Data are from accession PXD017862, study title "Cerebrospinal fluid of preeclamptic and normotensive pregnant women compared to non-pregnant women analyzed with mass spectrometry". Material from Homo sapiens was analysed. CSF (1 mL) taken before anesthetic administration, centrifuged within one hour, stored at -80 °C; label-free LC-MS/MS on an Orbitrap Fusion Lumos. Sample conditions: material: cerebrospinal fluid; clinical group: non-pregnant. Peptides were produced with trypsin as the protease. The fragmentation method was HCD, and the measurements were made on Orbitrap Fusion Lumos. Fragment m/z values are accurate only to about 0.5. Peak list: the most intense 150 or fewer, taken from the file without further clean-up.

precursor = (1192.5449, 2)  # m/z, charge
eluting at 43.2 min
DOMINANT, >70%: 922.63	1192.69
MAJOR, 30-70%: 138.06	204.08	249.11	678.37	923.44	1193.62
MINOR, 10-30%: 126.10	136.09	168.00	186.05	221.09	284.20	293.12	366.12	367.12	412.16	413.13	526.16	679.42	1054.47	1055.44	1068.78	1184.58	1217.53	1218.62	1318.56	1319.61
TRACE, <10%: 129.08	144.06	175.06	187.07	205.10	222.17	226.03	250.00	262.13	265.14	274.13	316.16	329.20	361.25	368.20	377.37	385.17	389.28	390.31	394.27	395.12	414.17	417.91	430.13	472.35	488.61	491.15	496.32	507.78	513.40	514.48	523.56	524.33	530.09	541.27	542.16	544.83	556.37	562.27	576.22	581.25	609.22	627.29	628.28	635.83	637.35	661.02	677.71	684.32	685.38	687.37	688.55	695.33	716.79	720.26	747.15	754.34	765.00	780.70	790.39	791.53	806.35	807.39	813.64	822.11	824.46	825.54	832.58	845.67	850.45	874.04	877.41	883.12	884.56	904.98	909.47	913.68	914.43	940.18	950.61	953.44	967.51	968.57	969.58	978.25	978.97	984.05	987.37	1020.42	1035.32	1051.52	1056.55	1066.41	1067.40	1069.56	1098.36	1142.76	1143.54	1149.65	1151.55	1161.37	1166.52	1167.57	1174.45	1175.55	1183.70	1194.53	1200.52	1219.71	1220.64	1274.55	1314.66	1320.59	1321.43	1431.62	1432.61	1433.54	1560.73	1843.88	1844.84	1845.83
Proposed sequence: no peptide assigned
Observed mass: 2383.075 Da